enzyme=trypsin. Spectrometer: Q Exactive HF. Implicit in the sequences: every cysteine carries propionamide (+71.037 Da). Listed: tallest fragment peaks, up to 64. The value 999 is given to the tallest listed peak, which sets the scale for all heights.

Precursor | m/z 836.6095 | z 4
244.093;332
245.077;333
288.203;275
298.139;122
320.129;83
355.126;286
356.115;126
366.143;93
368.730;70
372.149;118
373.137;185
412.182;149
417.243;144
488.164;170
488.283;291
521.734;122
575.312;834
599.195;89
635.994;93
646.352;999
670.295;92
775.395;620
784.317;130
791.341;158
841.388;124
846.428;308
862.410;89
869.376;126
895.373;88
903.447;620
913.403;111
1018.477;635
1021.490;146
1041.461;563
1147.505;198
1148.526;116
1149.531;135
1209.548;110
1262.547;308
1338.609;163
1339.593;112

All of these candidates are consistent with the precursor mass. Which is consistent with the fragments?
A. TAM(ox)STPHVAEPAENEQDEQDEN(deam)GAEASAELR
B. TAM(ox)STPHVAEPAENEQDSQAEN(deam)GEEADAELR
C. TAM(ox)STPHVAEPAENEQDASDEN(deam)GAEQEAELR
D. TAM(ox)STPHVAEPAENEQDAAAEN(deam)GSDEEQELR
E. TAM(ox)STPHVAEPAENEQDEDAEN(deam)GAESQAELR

It is A, TAM(ox)STPHVAEPAENEQDEQDEN(deam)GAEASAELR. Ion types: b and y; matched: 17 for A, 9 for B, 9 for C, 8 for D and 10 for E.

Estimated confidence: 0.98
Marked peaks: 288.203 [y2], 417.243 [y3], 488.283 [y4], 575.312 [y5], 646.352 [y6], 775.395 [y7], 846.428 [y8], 903.447 [y9], 1018.477 [y10], 1147.505 [y11], 1262.547 [y12], 320.129 [b3], 841.388 [b8], 1041.461 [b10], 1209.548 [b12], 1338.609 [b13], 791.341 [b15++], 244.093 [internal-EN], 245.077 [internal-DE], 298.139 [internal-AEP], 355.126 [internal-ENE-H2O], 372.149 [internal-NEQ], 373.137 [internal-ENE], 412.182 [internal-PAEN], 488.164 [internal-DEQD]